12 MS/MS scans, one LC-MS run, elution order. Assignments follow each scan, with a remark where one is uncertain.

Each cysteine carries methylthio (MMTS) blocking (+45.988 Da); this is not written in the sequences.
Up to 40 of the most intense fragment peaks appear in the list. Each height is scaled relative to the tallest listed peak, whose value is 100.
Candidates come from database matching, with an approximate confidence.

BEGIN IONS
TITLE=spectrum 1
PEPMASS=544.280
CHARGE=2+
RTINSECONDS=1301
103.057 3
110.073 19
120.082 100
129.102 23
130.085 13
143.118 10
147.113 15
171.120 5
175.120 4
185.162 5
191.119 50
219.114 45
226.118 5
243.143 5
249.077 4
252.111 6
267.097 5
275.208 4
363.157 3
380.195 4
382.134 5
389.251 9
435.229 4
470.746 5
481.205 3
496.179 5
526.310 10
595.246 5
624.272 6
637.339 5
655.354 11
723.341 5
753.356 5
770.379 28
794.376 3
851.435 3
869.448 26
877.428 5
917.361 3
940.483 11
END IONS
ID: FAVDEHNKK
Confidence: near certain, 99%
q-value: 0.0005
What each peak is:
imm H	110.073
imm F	120.082
y1-18	129.102
y1-17	130.085
y1	147.113
a2	191.119
b2	219.114
internal HN	252.111
y2	275.208
internal DEH	382.134
y3	389.251
y7^2	435.229
y8^2	470.746
internal VDEH	481.205
internal DEHN	496.179
y4	526.310
y5-18	637.339
y5	655.354
y6-17	753.356
y6	770.379
y7-18	851.435
y7	869.448
y8	940.483

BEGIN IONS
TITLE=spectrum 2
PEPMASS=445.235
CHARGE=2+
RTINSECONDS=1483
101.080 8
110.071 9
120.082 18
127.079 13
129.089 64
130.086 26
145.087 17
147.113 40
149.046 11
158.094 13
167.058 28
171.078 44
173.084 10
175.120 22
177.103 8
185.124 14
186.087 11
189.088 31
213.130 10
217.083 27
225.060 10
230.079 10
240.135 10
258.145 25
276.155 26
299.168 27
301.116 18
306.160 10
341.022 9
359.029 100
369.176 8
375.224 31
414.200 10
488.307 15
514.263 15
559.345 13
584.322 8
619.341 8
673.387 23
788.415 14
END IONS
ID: TDNALVEK
Confidence: near certain, 99%
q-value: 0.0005
What each peak is:
y1-17	130.086
y1	147.113
a2	189.088
b2	217.083
y2-18	258.145
y2	276.155
internal DNA	301.116
y3	375.224
internal DNAL	414.200
y4	488.307
y5	559.345
y6	673.387
y7	788.415

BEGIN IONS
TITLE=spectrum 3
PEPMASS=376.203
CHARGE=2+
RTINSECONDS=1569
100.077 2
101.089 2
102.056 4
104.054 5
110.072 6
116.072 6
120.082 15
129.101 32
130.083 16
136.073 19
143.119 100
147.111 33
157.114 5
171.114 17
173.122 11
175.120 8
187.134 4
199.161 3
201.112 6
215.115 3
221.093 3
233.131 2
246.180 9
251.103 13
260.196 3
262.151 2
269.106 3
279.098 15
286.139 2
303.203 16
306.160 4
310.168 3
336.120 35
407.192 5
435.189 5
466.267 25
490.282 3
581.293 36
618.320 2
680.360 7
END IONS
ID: AVDYGVK
Confidence: near certain, 99%
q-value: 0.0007
What each peak is:
y1-18	129.101
imm Y	136.073
a2	143.119
y1	147.111
b2	171.114
internal YG	221.093
y2	246.180
internal DY-28	251.103
internal DY	279.098
b3	286.139
y3	303.203
internal DYG	336.120
internal VDYG	435.189
y4	466.267
y5	581.293
y6	680.360

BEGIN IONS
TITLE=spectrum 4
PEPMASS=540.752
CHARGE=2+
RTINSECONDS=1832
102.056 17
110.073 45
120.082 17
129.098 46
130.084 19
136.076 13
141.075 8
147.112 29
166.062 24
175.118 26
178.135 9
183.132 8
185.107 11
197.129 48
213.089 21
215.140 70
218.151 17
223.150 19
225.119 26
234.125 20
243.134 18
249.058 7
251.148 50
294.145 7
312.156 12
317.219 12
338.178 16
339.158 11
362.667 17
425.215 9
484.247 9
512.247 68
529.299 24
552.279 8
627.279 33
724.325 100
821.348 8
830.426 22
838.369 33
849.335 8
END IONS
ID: ELNPDSSYR
Confidence: near certain, 99%
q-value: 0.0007
What each peak is:
a1	102.056
imm Y	136.076
y1	175.118
internal PD	213.089
a2	215.140
b2	243.134
y6^2	362.667
y3	425.215
y4	512.247
y5	627.279
y6	724.325
y7-17	821.348
y7	838.369

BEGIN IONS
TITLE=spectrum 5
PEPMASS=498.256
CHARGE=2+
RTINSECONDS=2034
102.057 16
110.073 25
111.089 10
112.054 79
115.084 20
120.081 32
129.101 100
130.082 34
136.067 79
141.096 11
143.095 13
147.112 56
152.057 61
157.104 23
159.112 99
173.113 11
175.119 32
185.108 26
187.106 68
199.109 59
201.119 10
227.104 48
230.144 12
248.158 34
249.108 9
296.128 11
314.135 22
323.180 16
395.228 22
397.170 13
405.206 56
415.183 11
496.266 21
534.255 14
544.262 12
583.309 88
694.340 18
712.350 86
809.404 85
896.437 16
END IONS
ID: VSPESTFTK
Confidence: near certain, 99%
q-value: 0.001
What each peak is:
imm F	120.081
y1-18	129.101
y1	147.112
a2	159.112
b2	187.106
internal PE-28	199.109
internal PE	227.104
y2	248.158
internal SPE	314.135
y3	395.228
y7^2	405.206
internal PEST	415.183
y5	583.309
y6-18	694.340
y6	712.350
y7	809.404
y8	896.437

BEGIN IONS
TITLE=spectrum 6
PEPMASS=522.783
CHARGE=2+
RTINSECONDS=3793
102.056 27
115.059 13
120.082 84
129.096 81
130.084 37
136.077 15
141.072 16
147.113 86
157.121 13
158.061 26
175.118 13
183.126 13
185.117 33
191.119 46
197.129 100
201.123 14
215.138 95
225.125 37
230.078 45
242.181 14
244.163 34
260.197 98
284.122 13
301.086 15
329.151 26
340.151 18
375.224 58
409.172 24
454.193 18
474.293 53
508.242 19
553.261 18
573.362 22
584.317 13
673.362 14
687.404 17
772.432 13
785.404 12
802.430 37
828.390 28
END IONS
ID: ELDNVVDLK
Confidence: near certain, 99%
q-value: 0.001
What each peak is:
a1	102.056
y1-17	130.084
y1	147.113
a2	215.138
b2-18	225.125
internal DN	230.078
y2	260.197
b3-18	340.151
y3	375.224
b4-18	454.193
y4	474.293
b5-18	553.261
y5	573.362
y6	687.404
y7-17	785.404
y7	802.430

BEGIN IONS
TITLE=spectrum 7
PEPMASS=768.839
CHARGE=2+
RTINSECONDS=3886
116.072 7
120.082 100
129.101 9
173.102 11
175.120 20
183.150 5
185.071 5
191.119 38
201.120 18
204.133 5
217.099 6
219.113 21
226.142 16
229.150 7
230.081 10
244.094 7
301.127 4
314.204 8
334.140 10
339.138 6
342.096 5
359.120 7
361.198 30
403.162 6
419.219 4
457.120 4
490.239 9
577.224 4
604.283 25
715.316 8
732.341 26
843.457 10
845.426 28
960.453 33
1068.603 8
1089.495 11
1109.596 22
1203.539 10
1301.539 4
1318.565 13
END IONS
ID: FADNEDLQNEWR
Confidence: near certain, 99%
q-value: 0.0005
What each peak is:
imm F	120.082
y1	175.120
a2	191.119
b2	219.113
internal NE	244.094
b3	334.140
internal DNE	359.120
y2	361.198
y3	490.239
b5	577.224
y4	604.283
y5-17	715.316
y5	732.341
y6	845.426
y7	960.453
y8	1089.495
y9	1203.539
y10-17	1301.539
y10	1318.565

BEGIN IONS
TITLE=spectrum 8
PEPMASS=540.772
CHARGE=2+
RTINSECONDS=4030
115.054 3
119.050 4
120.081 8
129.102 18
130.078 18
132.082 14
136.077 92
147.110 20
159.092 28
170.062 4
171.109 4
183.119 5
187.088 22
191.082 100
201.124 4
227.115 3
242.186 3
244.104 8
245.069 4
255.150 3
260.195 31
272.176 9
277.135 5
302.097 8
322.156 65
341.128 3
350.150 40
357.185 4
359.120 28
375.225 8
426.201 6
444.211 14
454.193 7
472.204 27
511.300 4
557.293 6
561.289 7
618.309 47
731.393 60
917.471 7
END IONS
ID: YWIGGEDIK
Confidence: near certain, 99%
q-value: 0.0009
What each peak is:
y1-18	129.102
imm Y	136.077
imm W	159.092
y2-18	242.186
y2	260.195
internal GED	302.097
a2	322.156
b2	350.150
internal GGED	359.120
y3	375.225
y5	561.289
y6	618.309
y7	731.393
y8	917.471

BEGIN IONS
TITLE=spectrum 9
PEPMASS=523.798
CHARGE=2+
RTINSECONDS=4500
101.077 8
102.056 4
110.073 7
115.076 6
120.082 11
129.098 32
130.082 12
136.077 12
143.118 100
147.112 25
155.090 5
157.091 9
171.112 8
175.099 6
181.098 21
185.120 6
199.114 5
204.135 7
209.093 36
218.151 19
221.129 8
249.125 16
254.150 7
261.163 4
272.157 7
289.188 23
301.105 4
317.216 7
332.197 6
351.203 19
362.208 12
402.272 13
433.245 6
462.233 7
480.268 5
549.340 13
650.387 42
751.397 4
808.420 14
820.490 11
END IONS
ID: EPGITFLAAK
Confidence: near certain, 99%
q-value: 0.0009
What each peak is:
a1	102.056
imm F	120.082
y1	147.112
b2-18	209.093
y2	218.151
y3-17	272.157
y3	289.188
internal FLA	332.197
internal ITF	362.208
y4	402.272
internal TFLA	433.245
y5	549.340
y6	650.387
y8	820.490

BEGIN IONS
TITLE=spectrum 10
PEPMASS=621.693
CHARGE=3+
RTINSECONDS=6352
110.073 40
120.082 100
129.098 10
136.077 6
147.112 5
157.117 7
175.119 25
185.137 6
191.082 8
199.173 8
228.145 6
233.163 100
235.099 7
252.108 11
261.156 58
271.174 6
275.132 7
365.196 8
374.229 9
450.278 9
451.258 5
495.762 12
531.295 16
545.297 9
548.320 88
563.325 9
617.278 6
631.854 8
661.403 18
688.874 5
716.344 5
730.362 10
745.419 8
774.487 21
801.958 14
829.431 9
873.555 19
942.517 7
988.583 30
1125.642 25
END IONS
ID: LFILNHHDVLIPYLR
Confidence: toss-up, 50%
Lower-ranked matches: LFILNHHDVIIPYLR (toss-up, 50%)
These differ only by I and L, which have the same mass.
What each peak is under the best match:
imm H	110.073
imm F	120.082
imm Y	136.077
y1	175.119
a2	233.163
internal NH	252.108
y2-17	271.174
internal LNH	365.196
b8^2	495.762
y4-17	531.295
b9^2	545.297
y4	548.320
y9^2	563.325
y10^2	631.854
y5	661.403
y11^2	688.874
y12^2	745.419
y6	774.487
y13^2	801.958
y7	873.555
y8	988.583
y9	1125.642

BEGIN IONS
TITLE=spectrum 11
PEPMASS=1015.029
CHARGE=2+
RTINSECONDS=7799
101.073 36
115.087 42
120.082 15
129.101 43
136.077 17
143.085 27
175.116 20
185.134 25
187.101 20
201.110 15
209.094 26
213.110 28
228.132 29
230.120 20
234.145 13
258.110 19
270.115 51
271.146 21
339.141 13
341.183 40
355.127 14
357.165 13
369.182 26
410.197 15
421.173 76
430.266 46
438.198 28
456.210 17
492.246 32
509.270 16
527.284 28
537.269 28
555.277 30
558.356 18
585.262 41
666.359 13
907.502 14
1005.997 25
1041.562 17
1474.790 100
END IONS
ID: GPDVSVPEELVQIQSYLR
Confidence: very likely, 90%
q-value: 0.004
What each peak is:
imm Y	136.077
y1	175.116
a4	341.183
b4	369.182
b5-18	438.198
b5	456.210
internal IQSY	492.246
a6	527.284
b6-18	537.269
b6	555.277
y5	666.359
y7	907.502
y12	1474.790

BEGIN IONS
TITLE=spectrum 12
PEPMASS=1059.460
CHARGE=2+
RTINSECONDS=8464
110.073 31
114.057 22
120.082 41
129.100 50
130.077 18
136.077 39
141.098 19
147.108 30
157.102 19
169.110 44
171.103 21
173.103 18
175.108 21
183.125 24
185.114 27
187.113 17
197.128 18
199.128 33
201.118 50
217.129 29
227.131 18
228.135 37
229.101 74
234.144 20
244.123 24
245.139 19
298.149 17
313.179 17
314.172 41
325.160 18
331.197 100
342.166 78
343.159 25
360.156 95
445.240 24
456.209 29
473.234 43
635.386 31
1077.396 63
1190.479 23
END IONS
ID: (+42.01)-ADLNPFDLLGDDDNDDPSK
Confidence: very likely, 90%
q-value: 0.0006
What each peak is:
b1	114.057
imm F	120.082
y2	234.144
a3	314.172
y3	331.197
b3	342.166
internal DLN	343.159
internal PFD	360.156
b4	456.209
y10	1077.396
y11	1190.479

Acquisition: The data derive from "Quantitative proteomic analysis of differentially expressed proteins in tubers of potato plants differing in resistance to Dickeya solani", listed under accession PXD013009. Sample source (organism): Solanum tuberosum. Recorded for this sample: material: tuber tissue. Proteolysis: trypsin. Instrument = Q Exactive.